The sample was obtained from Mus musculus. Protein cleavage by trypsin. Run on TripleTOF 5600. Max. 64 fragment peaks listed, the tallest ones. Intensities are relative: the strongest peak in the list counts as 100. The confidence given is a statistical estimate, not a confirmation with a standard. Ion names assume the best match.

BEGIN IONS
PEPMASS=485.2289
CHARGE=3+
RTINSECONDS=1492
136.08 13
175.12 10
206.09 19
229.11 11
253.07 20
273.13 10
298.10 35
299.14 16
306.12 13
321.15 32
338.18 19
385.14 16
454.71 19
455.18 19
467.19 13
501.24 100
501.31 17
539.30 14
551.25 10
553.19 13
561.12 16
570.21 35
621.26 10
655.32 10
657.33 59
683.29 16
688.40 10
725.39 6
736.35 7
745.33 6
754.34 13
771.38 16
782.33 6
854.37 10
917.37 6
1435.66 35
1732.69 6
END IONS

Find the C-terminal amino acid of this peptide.
R = arginine.

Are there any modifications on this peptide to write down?
Yes, this peptide carries carbamidomethylation on C1.

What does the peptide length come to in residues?
Residue count: 12.

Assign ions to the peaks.
136.08: imm Y
175.12: y(1)
298.10: b(2)
321.15: y(2)-NH3
338.18: y(2)
501.24: y(3)
570.21: b(5)
657.33: y(5)
683.29: b(6)
754.34: y(6)-NH3
771.38: y(6)
854.37: b(8)

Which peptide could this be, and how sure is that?
C[+57.0215]HSANLNGVYYR (99%)

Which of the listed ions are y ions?
y1, y2, y3, y5 and y6.